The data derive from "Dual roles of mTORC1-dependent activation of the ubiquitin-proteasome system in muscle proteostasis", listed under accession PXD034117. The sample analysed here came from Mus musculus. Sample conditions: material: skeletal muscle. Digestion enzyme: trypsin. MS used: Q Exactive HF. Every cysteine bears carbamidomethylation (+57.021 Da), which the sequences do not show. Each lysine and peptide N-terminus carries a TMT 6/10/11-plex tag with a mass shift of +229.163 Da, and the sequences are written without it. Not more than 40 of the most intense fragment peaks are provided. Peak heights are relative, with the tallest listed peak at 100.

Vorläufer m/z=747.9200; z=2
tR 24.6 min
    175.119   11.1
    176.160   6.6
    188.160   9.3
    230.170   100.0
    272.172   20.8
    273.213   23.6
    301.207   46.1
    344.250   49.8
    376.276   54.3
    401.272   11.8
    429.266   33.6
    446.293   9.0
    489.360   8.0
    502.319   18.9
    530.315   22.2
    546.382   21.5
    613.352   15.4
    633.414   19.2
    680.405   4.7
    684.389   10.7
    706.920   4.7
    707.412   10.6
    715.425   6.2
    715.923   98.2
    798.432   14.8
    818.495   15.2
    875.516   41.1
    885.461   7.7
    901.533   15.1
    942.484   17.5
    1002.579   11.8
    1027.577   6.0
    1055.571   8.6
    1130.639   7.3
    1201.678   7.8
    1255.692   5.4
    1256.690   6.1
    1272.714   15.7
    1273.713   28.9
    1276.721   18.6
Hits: {"AQTM(+15.99)ANSGIK": "90%"}
PTMs: oxidation on M4 | Chemical formula: C57[13C]8H113N15[15N]2O20S | Precursor mass error: -1.5 ppm | Bonds covered: 8 of 9 | Protein's organism: Mus musculus | Observed mass: 1493.825 Da | Order not shown by the fragments: A5-N6
Fragment matches:
| m/z | ion |
|---|---|
| 376.276 | y1+ |
| 489.360 | y2+ |
| 546.382 | y3+ |
| 633.414 | y4+ |
| 818.495 | y6+ |
| 301.207 | b1+ |
| 429.266 | b2+ |
| 530.315 | b3+ |
| 901.533 | y7-CH4SO+ |
| 1002.579 | y8-CH4SO+ |
| 1130.639 | y9-CH4SO+ |
| 613.352 | b4-CH4SO+ |
| 684.389 | b5-CH4SO+ |
| 798.432 | b6-CH4SO+ |
| 885.461 | b7-CH4SO+ |
| 942.484 | b8-CH4SO+ |
| 1055.571 | b9-CH4SO+ |
| 273.213 | a1+ |
| 401.272 | a2+ |
| 502.319 | a3+ |
| 715.923 | parent-CH4SO++ |
| 230.170 | cleaved tag |